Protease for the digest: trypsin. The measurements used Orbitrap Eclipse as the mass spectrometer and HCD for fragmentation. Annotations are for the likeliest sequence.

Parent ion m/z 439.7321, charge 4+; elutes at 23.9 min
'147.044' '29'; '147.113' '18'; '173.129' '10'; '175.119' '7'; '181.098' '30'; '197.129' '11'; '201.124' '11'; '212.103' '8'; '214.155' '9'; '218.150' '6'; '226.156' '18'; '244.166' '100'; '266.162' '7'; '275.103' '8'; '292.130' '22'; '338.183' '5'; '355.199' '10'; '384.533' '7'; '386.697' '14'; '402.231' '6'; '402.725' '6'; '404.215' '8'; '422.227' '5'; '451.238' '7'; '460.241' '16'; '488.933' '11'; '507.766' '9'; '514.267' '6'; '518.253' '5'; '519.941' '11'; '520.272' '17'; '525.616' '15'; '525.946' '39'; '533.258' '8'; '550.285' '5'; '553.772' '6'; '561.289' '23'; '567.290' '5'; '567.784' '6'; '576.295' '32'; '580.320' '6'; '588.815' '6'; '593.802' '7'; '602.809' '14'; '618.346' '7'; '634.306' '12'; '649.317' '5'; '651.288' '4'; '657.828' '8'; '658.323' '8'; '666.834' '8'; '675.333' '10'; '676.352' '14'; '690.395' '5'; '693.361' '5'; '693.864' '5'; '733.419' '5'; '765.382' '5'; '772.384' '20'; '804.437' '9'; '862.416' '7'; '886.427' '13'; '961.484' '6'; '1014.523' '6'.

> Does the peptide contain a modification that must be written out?
No, none.

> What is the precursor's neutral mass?
Result 1754.899 Da; calc: (m/z − 1.00728) × 4.

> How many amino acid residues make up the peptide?
15 residues.

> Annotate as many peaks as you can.
| m/z | ion |
|---|---|
| 147.11 | y1 +K |
| 244.17 | y2 +P |
| 460.24 | y4 +SE |
| 561.29 | y5 +T |
| 675.33 | y6 +N |
| 772.38 | y7 +P |
| 386.70 | y7^2 |
| 886.43 | y8 +N |
| 1014.52 | y9 +K |
| 507.77 | y9^2 |
| 576.30 | y10^2 +H |
| 384.53 | y10^3 |
| 422.23 | y11^3 +I |
| 676.35 | y12^2 +S |
| 451.24 | y12^3 |
| 488.93 | y13^3 +L |
| 292.13 | b2 +YQ |
| 226.16 | y2-H2O |
| 355.20 | y3-H2O |
| 567.29 | y10-H2O^2 |
| 567.78 | y10-NH3^2 |
| 275.10 | b2-NH3 |
| 173.13 | internal LS-CO |
| 201.12 | internal LS |
| 212.10 | internal NP |
| 266.16 | internal HK |
| 338.18 | internal SIH |

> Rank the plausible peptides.
YQLSIHKNPNTSEPK [very strong, 99%]
Probable co-eluting peptide: IDKVEVTEGEAK [z=3] - y2 218.15, y4 404.22, y5 533.26, y6 634.31, y8 862.42, y9 961.48